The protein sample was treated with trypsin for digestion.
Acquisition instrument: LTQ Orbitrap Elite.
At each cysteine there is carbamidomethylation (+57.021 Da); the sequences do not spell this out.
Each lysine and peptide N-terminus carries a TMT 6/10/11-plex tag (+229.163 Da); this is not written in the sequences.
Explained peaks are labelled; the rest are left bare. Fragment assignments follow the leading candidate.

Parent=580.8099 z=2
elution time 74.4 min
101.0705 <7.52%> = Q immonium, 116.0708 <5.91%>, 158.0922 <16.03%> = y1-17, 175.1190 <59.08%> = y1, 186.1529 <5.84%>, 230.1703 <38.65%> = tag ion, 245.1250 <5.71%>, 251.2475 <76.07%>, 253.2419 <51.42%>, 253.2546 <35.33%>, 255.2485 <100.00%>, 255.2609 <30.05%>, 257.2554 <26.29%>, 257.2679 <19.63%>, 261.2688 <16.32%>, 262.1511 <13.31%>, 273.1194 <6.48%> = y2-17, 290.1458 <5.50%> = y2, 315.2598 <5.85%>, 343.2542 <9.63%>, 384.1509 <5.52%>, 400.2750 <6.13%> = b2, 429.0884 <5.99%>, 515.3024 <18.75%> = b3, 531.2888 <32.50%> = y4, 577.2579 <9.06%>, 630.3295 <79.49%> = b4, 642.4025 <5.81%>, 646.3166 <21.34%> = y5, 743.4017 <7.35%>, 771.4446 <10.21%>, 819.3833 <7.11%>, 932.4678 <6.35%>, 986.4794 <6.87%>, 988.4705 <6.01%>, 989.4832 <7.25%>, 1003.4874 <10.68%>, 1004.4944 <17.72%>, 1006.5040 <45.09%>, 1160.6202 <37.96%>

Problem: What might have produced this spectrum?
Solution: GLDDIQDR
Reliability: 0.99
Next best: -

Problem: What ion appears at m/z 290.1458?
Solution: m/z 290.1458 is identified as y2, representing the last 2 residues (DR), charge 1+.

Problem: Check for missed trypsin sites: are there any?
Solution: No, none.